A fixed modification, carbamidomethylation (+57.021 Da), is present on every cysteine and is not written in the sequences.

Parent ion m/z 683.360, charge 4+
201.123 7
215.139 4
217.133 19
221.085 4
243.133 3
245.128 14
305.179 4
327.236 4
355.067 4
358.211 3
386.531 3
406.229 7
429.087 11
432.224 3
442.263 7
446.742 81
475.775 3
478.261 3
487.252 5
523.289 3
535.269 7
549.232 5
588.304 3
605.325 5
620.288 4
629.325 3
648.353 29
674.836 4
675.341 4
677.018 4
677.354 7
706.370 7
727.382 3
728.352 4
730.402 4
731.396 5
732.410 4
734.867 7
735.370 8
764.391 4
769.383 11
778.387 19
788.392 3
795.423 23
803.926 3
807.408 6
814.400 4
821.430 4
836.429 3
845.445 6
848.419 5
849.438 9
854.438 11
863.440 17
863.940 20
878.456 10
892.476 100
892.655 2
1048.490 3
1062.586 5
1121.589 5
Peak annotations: y3 +SAK at 305.179, y4 +T at 406.229, y5 +E at 535.269, y6 +L at 648.353, y7 +F at 795.423, y8 +P at 892.476, y8(2+) at 446.742, y10 +GI at 1062.586, b3 +KVV at 327.236, b4 +D at 442.263, b5 +Y at 605.325, b6 +T at 706.370, b8 +TA at 878.456, b12(2+) at 677.354, b13(2+) +D at 734.867, b14(2+) +S at 778.387, b16(2+) +LG at 863.440, y2-NH3 at 201.123, y10-NH3(2+) at 523.289, b5-NH3 at 588.304, b14-H2O(2+) at 769.383, b16-H2O(2+) at 854.438, int. LE-CO at 215.139, int. PF-CO at 217.133, int. LE at 243.133, int. PF at 245.128, int. IPF at 358.211, int. PFLE at 487.252, b13(2+) isotope at 735.370, b16(2+) isotope at 863.940
Best candidate: KVVDYTTAKEFADSLGIPFLETSAK, 99%
Formula: C125H196N28O40 | Monoisotopic mass: 2729.4164 Da | Intensity explained: 78% | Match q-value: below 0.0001 | Measured neutral mass: 2729.411 Da | Residues whose order the peaks leave open: K1-V3, T7-A8, K9-A12, S23-K25

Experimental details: The analysed material came from Cricetulus griseus. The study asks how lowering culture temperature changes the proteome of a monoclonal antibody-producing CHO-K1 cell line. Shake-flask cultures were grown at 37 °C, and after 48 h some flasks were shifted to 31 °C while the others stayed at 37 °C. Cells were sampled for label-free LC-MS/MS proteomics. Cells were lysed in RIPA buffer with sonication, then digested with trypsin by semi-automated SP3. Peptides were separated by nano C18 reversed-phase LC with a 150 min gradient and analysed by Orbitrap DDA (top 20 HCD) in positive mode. Conditions of this sample: strain: CHO-K1 (monoclonal antibody producing); material: cells; medium: SFM-II; treatment: 37 °C (no shift). Peptides were generated by digestion with trypsin. Note that the data were acquired on Orbitrap Eclipse with HCD fragmentation.